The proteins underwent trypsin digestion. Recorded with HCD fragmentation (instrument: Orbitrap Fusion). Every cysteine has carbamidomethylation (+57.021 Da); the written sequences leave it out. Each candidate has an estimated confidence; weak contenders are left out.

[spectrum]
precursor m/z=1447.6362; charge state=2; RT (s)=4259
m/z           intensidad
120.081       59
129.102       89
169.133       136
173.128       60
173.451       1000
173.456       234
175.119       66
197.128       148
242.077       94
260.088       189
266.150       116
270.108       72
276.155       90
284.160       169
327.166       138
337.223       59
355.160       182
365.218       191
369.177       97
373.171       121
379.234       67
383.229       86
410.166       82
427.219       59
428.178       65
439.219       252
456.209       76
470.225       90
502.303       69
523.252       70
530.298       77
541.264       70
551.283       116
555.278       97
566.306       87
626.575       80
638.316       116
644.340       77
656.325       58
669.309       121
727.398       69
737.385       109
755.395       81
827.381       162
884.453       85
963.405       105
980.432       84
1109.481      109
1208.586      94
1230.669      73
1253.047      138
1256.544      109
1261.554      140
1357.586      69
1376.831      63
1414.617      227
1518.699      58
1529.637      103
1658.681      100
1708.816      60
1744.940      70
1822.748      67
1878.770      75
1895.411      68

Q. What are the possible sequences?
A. GDSLPVSVFNGYEDGTFEH(ox)GTTEYEK, fairly high, 90%

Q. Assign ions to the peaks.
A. {"276.155": "y(2)", "439.219": "y(3)", "669.309": "y(5)", "827.381": "y(7)", "980.432": "y(8)", "1109.481": "y(9)", "1256.544": "y(10)", "1357.586": "y(11)", "1414.617": "y(12)", "1529.637": "y(13)", "1658.681": "y(14)", "1878.770": "y(16)", "1261.554": "y(22)++", "260.088": "b(3)", "373.171": "b(4)", "470.225": "b(5)", "656.325": "b(7)", "755.395": "b(8)", "129.102": "y(1)-H2O", "963.405": "y(8)-NH3", "1253.047": "y(22)-NH3++", "242.077": "b(3)-H2O", "355.160": "b(4)-H2O", "551.283": "b(6)-H2O", "638.316": "b(7)-H2O", "737.385": "b(8)-H2O", "884.453": "b(9)-H2O", "727.398": "a(8)", "169.133": "PV-CO internal", "197.128": "PV internal", "266.150": "PVS-H2O internal", "284.160": "PVS internal", "383.229": "PVSV internal", "530.298": "PVSVF internal", "644.340": "PVSVFN internal", "120.081": "imm(F)"}

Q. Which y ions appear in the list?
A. y2, y3, y5, y7, y8, y9, y10, y11, y12, y13, y14, y16 and y22.

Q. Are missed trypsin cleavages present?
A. Zero missed sites.

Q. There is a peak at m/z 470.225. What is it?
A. The peak at m/z 470.225 comes from b(5), that is, the first 5 residues (GDSLP), charge 1+.